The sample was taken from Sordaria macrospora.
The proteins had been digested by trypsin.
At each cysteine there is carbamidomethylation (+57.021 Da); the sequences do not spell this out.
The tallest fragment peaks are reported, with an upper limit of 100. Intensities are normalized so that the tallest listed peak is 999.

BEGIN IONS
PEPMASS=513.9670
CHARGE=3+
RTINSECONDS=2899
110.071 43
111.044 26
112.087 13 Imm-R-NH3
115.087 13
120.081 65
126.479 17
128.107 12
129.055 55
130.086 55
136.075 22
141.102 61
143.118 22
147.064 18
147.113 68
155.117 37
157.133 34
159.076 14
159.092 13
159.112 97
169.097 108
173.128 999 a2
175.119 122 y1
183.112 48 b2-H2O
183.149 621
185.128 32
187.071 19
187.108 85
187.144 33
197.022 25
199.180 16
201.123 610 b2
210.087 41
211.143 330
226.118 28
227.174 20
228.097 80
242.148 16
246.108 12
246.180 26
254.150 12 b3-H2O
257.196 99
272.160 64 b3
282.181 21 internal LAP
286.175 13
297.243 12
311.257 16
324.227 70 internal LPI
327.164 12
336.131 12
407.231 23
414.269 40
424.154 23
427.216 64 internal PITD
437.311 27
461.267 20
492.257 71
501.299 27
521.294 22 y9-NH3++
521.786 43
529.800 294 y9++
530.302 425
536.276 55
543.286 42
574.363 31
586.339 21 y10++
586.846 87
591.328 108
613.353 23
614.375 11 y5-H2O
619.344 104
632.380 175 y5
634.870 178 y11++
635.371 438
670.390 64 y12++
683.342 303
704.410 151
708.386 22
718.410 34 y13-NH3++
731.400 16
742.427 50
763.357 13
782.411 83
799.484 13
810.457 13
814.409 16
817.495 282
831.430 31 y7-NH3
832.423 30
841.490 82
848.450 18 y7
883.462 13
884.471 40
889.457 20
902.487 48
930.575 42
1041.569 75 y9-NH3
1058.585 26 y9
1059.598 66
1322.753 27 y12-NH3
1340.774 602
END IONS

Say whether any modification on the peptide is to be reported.
Negative.

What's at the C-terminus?
R, that is, arginine.

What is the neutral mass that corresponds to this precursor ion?
Using (m/z − 1.00728) × 3, the mass is 1538.879 Da.

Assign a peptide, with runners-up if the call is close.
  SLAPLPITDTVTRR, probability 0.99

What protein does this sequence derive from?
PH domain-containing protein (SMACR_06524, A0A8S8ZBH8), residues 606 to 619.

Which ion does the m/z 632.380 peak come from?
You are looking at y5 at m/z 632.380, which corresponds to the last 5 residues (TVTRR), charge 1+.

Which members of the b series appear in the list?
b2 and b3.

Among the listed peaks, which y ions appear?
y1, y5, y7, y9, y10, y11 and y12.